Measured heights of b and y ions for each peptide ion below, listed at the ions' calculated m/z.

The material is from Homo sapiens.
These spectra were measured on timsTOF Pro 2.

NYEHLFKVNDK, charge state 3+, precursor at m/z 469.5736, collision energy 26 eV
376.183:999 "y3"
475.251:913 "y4"
500.782:890 "y8(2+)"
544.215:546 "b4"
565.304:70 "y9(2+)"
603.346:819 "y5"
646.835:898 "y10(2+)"
750.414:593 "y6"
863.499:562 "y7"
1000.557:617 "y8"

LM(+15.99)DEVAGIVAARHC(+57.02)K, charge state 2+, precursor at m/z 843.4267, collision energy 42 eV
444.202:999 "y3"
505.196:540 "b4"
600.303:524 "y4"
604.265:647 "b5"
675.302:737 "b6"
732.323:393 "b7"
742.378:188 "y6"
841.446:991 "y7"
845.407:549 "b8"
954.530:311 "y8"
1011.552:770 "y9"
1082.589:74 "y10"
1181.657:868 "y11"
1425.727:336 "y13"

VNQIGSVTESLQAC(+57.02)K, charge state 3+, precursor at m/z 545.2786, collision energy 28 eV
342.177:999 "b3"
378.181:340 "y3"
468.726:575 "y8(2+)"
506.239:496 "y4"
512.283:503 "b5"
599.315:333 "b6"
619.323:503 "y5"
698.383:137 "b7"
706.355:542 "y6"
767.880:516 "y14(2+)"
835.398:581 "y7"
936.445:588 "y8"

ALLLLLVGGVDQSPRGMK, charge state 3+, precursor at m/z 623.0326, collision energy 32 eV
298.213:176 "b3"
411.297:176 "b4"
459.727:246 "y8(2+)"
524.381:434 "b5"
537.772:170 "y10(2+)"
566.282:209 "y11(2+)"
588.329:170 "y5"
615.817:299 "y12(2+)"
637.465:95 "b6"
672.359:795 "y13(2+)"
675.361:118 "y6"
728.901:999 "y14(2+)"
736.533:47 "b7"
785.443:297 "y15(2+)"
793.555:180 "b8"
803.419:305 "y7"
841.985:211 "y16(2+)"
918.446:201 "y8"
1017.515:114 "y9"
1074.536:118 "y10"
1131.557:271 "y11"
1230.626:88 "y12"
1343.710:73 "y13"

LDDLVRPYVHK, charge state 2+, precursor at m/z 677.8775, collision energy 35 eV
284.172:999 "y2"
344.145:473 "b3"
383.240:500 "y3"
643.356:785 "y5"
712.399:616 "b6"
799.457:767 "y6"
1011.610:562 "y8"
1071.583:339 "b9"
1208.642:303 "b10"
1241.664:624 "y10"

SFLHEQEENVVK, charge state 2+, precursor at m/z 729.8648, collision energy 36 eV
485.251:442 "b4"
588.335:695 "y5"
614.293:398 "b5"
742.352:999 "b6"
974.479:65 "y8"
1000.437:159 "b8"

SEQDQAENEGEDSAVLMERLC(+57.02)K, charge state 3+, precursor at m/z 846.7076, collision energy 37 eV
217.082:473 "b2"
345.140:321 "b3"
353.189:529 "y5(2+)"
460.167:281 "b4"
475.252:417 "y7(2+)"
576.329:255 "y4"
588.226:387 "b5"
603.820:328 "y10(2+)"
659.263:506 "b6"
705.371:275 "y5"
725.855:103 "y12(2+)"
754.366:304 "y13(2+)"
788.306:218 "b7"
818.887:271 "y14(2+)"
836.412:463 "y6"
875.909:999 "y15(2+)"
902.349:96 "b8"
940.430:265 "y16(2+)"
949.496:112 "y7"
975.948:549 "y17(2+)"
1031.391:218 "b9"
1039.978:559 "y18(2+)"
1048.564:189 "y8"
1088.413:165 "b10"
1097.491:761 "y19(2+)"
1116.490:202 "b20(2+)"
1161.521:294 "y20(2+)"
1507.724:33 "y13"

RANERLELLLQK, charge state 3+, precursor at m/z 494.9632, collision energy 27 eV
314.170:393 "b5(2+)"
342.188:330 "b3"
388.255:403 "y3"
435.233:447 "b7(2+)"
491.775:374 "b8(2+)"
548.317:999 "b9(2+)"
604.859:974 "b10(2+)"
614.424:197 "y5"
668.888:491 "b11(2+)"
740.416:349 "b6"
1095.627:95 "b9"
1208.711:155 "b10"

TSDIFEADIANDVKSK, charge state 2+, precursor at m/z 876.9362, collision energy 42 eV
234.145:289 "y2"
304.114:999 "b3"
362.240:589 "y3"
417.198:472 "b4"
461.308:453 "y4"
564.266:98 "b5"
576.335:406 "y5"
690.378:421 "y6"
693.309:238 "b6"
761.415:527 "y7"
764.346:371 "b7"
874.499:523 "y8"
879.373:258 "b8"
989.526:320 "y9"
1060.563:507 "y10"
1063.494:156 "b10"
1177.537:254 "b11"
1189.606:312 "y11"
1292.564:203 "b12"
1336.674:406 "y12"
1519.728:144 "b14"

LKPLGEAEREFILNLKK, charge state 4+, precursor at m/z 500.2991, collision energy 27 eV
242.186:259 "b2"
275.208:264 "y2"
339.239:235 "b3"
388.292:221 "y3"
502.335:384 "y4"
562.309:372 "b10(2+)"
615.419:456 "y5"
635.843:255 "b11(2+)"
645.382:195 "y10(2+)"
680.901:238 "y11(2+)"
692.385:257 "b12(2+)"
728.503:252 "y6"
745.422:243 "y12(2+)"
748.927:216 "b13(2+)"
773.933:999 "y13(2+)"
830.475:259 "y14(2+)"
875.571:166 "y7"
1004.614:135 "y8"